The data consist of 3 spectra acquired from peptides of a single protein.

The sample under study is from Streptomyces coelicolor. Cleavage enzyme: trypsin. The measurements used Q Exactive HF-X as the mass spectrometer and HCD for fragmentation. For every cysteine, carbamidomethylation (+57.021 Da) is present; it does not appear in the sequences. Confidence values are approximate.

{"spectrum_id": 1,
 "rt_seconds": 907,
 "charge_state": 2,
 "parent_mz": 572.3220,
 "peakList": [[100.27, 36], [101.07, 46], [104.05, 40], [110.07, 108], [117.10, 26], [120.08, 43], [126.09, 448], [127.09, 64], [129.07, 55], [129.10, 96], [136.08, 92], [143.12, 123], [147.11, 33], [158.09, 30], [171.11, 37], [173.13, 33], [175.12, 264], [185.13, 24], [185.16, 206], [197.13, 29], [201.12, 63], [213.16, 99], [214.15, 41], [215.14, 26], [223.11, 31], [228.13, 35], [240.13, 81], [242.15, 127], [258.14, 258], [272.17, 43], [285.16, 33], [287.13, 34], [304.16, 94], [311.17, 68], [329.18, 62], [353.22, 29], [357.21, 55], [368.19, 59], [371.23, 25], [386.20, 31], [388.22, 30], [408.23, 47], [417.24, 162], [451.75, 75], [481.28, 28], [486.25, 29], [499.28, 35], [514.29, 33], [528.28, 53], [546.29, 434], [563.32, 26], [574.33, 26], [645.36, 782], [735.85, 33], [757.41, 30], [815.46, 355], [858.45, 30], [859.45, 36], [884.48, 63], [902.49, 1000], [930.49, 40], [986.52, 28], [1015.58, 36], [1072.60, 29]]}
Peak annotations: 175.12 -> y1; 304.16 -> y2; 417.24 -> y3; 546.29 -> y4; 645.36 -> y5; 815.46 -> y6; 408.23 -> y6²⁺; 902.49 -> y7; 451.75 -> y7²⁺; 1015.58 -> y8; 1072.60 -> y9; 129.07 -> b2; 242.15 -> b3; 329.18 -> b4; 499.28 -> b5; 158.09 -> y1-NH3; 287.13 -> y2-NH3; 528.28 -> y4-H2O; 884.48 -> y7-H2O; 311.17 -> b4-H2O; 481.28 -> b5-H2O; 101.07 -> a2; 214.15 -> a3; 563.32 -> precursor-H2O²⁺; 171.11 -> internal GI; 173.13 -> internal IS-CO; 201.12 -> internal IS; 240.13 -> internal SK[Acetyl]-H2O; 258.14 -> internal SK[Acetyl]; 353.22 -> internal ISK[Acetyl]-H2O; 357.21 -> internal SK[Acetyl]V; 371.23 -> internal ISK[Acetyl]; 486.25 -> internal SK[Acetyl]VE; 126.09 -> immonium K(ac)-NH3; 143.12 -> immonium K(ac)
Top candidate: AGISK[Acetyl]VEIER - very strong

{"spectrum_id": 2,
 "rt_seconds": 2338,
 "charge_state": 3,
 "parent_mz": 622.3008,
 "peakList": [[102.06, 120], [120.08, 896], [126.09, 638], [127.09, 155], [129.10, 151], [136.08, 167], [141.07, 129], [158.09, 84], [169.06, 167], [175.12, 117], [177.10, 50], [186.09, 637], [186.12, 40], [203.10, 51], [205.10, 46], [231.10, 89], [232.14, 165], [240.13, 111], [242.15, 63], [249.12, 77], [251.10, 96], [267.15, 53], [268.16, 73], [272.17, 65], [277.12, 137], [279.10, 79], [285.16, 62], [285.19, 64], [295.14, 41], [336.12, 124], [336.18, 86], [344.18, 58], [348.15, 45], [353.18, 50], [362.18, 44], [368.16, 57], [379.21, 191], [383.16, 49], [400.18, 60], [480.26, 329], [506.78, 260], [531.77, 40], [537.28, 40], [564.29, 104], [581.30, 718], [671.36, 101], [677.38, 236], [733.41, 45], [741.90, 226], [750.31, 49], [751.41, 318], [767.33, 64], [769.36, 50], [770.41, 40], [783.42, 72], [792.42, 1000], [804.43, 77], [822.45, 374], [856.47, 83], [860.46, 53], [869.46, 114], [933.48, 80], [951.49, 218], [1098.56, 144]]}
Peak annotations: 175.12 -> y1; 232.14 -> y2; 379.21 -> y3; 480.26 -> y4; 581.30 -> y5; 751.41 -> y6; 822.45 -> y7; 951.49 -> y8; 1098.56 -> y9; 186.09 -> b2; 285.16 -> b3; 400.18 -> b4; 767.33 -> b7; 362.18 -> y3-NH3; 804.43 -> y7-H2O; 933.48 -> y8-H2O; 169.06 -> b2-NH3; 383.16 -> b4-NH3; 750.31 -> b7-NH3; 158.09 -> a2; 177.10 -> internal GF-CO; 203.10 -> internal TT; 205.10 -> internal GF; 242.15 -> internal AK[Acetyl]; 249.12 -> internal TF; 251.10 -> internal DY-CO; 267.15 -> internal FF-CO; 277.12 -> internal FE; 279.10 -> internal DY; 295.14 -> internal FF; 336.12 -> internal DYG; 348.15 -> internal FEA; 368.16 -> internal YGF; 102.06 -> immonium E; 120.08 -> immonium F; 126.09 -> immonium K(ac)-NH3; 136.08 -> immonium Y
Top candidate: ANVDYGFFEAK[Acetyl]TTFGR - very strong

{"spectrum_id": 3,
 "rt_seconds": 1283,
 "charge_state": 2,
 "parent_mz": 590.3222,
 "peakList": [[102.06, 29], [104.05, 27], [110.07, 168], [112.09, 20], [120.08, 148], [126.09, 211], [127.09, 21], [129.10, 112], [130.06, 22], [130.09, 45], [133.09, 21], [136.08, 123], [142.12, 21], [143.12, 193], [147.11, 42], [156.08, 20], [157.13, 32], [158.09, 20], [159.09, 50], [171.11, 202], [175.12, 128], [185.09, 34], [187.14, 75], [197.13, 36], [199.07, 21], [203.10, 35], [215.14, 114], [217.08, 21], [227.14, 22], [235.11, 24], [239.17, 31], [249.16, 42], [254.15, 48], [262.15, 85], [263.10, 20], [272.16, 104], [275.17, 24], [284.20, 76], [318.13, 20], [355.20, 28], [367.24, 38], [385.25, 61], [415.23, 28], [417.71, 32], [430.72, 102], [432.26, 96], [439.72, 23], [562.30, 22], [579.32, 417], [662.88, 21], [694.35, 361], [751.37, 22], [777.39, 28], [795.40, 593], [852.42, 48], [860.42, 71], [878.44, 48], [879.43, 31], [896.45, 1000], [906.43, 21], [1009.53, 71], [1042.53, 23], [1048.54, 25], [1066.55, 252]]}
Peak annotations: 175.12 -> y1; 262.15 -> y2; 432.26 -> y3; 579.32 -> y4; 694.35 -> y5; 795.40 -> y6; 896.45 -> y7; 1009.53 -> y8; 1066.55 -> y9; 171.11 -> b2; 284.20 -> b3; 385.25 -> b4; 158.09 -> y1-NH3; 415.23 -> y3-NH3; 562.30 -> y4-NH3; 777.39 -> y6-H2O; 878.44 -> y7-H2O; 439.72 -> y7-H2O²⁺; 1048.54 -> y9-H2O; 367.24 -> b4-H2O; 143.12 -> a2; 185.09 -> internal TT-H2O; 187.14 -> internal IT-CO; 197.13 -> internal IT-H2O; 199.07 -> internal TD-H2O; 203.10 -> internal TT; 215.14 -> internal IT; 217.08 -> internal TD; 235.11 -> internal DF-CO; 254.15 -> internal GIT-H2O; 263.10 -> internal DF; 272.16 -> internal GIT; 318.13 -> internal TTD; 112.09 -> immonium R-NH3; 120.08 -> immonium F; 126.09 -> immonium K(ac)-NH3
Top candidate: LGITTDFK[Acetyl]SR - very strong

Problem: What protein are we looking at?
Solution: Small ribosomal subunit protein uS3 (rpsC, Q9L0D4).

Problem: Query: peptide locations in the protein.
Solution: LGITTDFKSR (12-21), AGISKVEIER (49-58), ANVDYGFFEAKTTFGR (179-194).

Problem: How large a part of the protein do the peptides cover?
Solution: Sequence coverage: 36/277 residues, 13%.